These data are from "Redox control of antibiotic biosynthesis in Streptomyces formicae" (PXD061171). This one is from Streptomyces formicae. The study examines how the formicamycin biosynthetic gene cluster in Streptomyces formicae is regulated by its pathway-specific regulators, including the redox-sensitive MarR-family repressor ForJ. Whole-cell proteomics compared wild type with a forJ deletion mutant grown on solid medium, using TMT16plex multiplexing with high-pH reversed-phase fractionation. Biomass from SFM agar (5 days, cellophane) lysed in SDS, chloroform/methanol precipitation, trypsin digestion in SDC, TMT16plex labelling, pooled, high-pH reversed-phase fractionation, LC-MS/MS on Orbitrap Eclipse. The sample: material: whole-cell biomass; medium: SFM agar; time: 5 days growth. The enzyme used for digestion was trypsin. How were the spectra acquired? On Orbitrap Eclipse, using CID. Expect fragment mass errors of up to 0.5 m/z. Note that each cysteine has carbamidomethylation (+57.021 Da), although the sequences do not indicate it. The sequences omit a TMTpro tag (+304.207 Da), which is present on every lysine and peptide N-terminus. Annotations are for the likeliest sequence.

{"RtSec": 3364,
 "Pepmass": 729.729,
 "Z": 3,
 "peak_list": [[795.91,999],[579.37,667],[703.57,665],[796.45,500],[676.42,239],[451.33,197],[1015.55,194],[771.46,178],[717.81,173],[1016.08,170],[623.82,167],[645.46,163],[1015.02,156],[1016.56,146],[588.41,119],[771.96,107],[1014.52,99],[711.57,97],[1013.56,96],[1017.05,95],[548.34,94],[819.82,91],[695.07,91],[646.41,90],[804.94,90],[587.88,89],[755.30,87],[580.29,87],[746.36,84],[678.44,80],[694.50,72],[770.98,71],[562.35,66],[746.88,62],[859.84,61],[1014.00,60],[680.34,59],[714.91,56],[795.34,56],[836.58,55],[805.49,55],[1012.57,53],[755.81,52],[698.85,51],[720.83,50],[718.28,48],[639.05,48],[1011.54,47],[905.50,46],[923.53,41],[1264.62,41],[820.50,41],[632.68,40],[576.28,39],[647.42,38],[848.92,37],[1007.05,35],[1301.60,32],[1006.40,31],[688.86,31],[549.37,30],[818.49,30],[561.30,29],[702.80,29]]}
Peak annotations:
  451.33 y1
  579.37 y2
  678.44 y3
  836.58 y5
  923.53 y6
  820.50 y14^2
  548.34 b3
  576.28 b10^2
  1264.62 b11
  676.42 b12^2
  755.30 b14^2
  804.94 b15^2
  818.49 y5-18
  905.50 y6-18
  623.82 b11-18^2
  795.91 b15-18^2
  746.36 b14-18^2 or b6-17
  549.37 b3 isotope
  580.29 y2 isotope
Candidates:
1. AATSAGDAN(deam)SLSGTVQK	fairly confident
Modified residues: deamidation on N9
Chemical formula: C79[13C]14H157N21[15N]4O34
Theoretical neutral mass: 2186.1676 Da
Intensity explained: 40%
Cleavages seen: 7 of 16
Source protein: Alkaline shock protein 23 (KY5_6522c, A0A291QIA6)
Protein positions: 10-26
Organism: Streptomyces formicae
Observed mass: 2186.165 Da
Order not shown by the fragments: A1-T3, S4-S10, G13-T14